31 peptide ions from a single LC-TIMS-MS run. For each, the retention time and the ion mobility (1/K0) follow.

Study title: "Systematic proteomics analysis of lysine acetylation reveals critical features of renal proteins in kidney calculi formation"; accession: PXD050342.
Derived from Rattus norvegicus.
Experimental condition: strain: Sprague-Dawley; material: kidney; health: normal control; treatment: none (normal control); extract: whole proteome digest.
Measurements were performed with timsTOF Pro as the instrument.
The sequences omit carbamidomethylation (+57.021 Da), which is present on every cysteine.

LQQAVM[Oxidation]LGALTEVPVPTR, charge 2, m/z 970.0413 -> 1/K0 1.176, RT 71.1 min
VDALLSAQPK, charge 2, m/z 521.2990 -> 1/K0 0.888, RT 29.0 min
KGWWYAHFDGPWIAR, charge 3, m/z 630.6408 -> 1/K0 0.906, RT 67.2 min
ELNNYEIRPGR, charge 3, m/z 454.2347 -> 1/K0 0.817, RT 21.0 min
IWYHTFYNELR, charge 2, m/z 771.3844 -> 1/K0 1.065, RT 56.2 min
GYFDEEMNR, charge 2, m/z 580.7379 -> 1/K0 0.915, RT 31.3 min
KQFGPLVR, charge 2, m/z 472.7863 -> 1/K0 0.834, RT 20.1 min
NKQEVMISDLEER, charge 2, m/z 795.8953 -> 1/K0 1.095, RT 33.4 min
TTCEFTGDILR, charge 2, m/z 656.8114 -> 1/K0 0.937, RT 46.4 min
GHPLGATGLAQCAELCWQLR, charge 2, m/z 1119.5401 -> 1/K0 1.274, RT 63.7 min
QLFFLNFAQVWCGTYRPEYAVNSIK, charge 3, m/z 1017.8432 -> 1/K0 1.118, RT 81.8 min
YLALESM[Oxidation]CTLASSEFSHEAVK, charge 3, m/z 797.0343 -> 1/K0 1.079, RT 54.0 min
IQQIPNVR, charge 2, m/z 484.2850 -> 1/K0 0.838, RT 24.0 min
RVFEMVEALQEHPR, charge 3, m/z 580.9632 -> 1/K0 0.888, RT 44.9 min
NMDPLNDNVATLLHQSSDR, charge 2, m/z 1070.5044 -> 1/K0 1.220, RT 63.3 min
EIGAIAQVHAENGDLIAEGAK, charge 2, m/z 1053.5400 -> 1/K0 1.279, RT 46.9 min
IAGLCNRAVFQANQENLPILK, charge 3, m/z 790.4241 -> 1/K0 0.951, RT 64.8 min
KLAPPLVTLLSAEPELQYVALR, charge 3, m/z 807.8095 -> 1/K0 0.967, RT 81.6 min
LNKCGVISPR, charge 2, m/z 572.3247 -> 1/K0 0.930, RT 11.5 min
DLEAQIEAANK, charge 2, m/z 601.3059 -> 1/K0 0.916, RT 35.9 min
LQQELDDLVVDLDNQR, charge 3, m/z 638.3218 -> 1/K0 0.937, RT 73.6 min
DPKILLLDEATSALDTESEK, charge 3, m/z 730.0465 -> 1/K0 0.923, RT 71.3 min
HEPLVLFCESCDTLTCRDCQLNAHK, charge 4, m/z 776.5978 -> 1/K0 0.978, RT 49.0 min
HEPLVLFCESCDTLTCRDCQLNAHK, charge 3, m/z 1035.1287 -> 1/K0 1.115, RT 49.0 min
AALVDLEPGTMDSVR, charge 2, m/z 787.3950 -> 1/K0 1.075, RT 57.8 min
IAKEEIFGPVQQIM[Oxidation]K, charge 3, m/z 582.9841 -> 1/K0 0.808, RT 46.2 min
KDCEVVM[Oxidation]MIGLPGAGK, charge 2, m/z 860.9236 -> 1/K0 1.100, RT 52.6 min
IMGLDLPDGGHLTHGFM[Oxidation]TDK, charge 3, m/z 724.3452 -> 1/K0 0.980, RT 59.3 min
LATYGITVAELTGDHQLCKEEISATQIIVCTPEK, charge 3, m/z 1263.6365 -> 1/K0 1.295, RT 76.8 min
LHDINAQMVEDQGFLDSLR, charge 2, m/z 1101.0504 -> 1/K0 1.252, RT 69.1 min
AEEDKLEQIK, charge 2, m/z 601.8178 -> 1/K0 0.949, RT 14.8 min